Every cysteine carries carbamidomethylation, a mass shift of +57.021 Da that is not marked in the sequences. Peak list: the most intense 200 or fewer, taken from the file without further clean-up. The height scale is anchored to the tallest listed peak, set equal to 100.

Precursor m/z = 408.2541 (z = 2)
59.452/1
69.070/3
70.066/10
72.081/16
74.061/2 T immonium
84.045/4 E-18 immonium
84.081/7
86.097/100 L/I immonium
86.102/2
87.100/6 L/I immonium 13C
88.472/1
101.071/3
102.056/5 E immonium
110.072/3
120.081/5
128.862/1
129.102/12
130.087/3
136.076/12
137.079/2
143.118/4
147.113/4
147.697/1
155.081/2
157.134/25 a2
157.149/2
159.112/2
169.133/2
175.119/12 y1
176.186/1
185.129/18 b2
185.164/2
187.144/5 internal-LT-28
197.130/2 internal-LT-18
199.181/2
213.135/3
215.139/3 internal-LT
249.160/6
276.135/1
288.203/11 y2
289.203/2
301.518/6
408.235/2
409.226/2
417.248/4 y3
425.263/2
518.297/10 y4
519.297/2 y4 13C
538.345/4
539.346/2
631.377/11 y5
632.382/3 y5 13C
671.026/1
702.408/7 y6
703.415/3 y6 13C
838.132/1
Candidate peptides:
#1 IALTELR: 0.80
#2 LALTELR: 0.10
#3 LAITEIR: 0.10

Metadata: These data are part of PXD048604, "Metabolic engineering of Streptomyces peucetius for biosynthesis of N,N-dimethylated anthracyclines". Derived from Streptomyces peucetius subsp. caesius. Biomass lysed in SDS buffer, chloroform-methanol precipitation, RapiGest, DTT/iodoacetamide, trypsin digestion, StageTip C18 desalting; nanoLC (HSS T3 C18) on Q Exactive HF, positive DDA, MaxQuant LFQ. For digestion, trypsin was used. Instrument: Q Exactive HF, HCD.